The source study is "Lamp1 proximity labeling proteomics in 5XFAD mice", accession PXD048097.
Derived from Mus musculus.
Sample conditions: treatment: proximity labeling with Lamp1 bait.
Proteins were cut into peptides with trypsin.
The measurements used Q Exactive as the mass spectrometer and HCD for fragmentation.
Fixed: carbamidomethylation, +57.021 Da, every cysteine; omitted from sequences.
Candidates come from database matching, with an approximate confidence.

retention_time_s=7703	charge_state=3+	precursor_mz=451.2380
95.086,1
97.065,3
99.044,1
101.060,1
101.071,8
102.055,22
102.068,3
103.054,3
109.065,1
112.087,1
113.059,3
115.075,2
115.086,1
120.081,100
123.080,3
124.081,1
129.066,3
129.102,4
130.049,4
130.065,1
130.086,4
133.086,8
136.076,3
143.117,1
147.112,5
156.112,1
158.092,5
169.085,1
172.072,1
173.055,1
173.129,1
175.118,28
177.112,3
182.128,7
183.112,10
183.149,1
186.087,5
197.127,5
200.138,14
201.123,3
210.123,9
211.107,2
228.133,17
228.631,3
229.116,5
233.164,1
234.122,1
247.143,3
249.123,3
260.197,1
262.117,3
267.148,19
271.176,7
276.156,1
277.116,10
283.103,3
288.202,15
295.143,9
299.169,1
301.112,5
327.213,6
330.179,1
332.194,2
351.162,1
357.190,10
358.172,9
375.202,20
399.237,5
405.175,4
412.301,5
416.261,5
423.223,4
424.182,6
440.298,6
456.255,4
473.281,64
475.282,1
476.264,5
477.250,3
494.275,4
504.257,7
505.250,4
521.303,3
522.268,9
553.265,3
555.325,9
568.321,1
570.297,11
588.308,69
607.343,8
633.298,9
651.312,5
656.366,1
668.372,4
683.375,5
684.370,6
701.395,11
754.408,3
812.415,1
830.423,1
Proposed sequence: QVFFELN[+0.9840]GQLR
Chance of being right: 0.99
Theoretical neutral mass: 1350.6932 Da; Mass error: -0.8 ppm; Matched intensity: 73%; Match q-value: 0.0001; Measured neutral mass: 1350.692 Da; Order taken from the database: Q1-V2
Fragment annotation: {"a1": 101.071, "immonium E": 102.055, "immonium R-17": 112.087, "immonium F": 120.081, "y1-17": 158.092, "internal N[+0.9840]G": 173.055, "y1": 175.118, "internal GQ": 186.087, "a2": 200.138, "internal LN[+0.9840]-28": 201.123, "b2-18": 210.123, "b2-17": 211.107, "b2": 228.133, "y4-17^2": 228.631, "internal LN[+0.9840]": 229.116, "internal VF": 247.143, "internal FE-28": 249.123, "internal FF-28": 267.148, "y2-17": 271.176, "internal FE": 277.116, "y2": 288.202, "internal FF": 295.143, "internal GQL": 299.169, "internal N[+0.9840]GQ": 301.112, "b3-18": 357.190, "b3-17": 358.172, "b3": 375.202, "y3-17": 399.237, "y3": 416.261, "internal FFE": 424.182, "y4-17": 456.255, "y4": 473.281, "a4": 494.275, "b4-18": 504.257, "b4": 522.268, "y5": 588.308, "b5-18": 633.298, "b5": 651.312, "y6-17": 684.370, "y6": 701.395}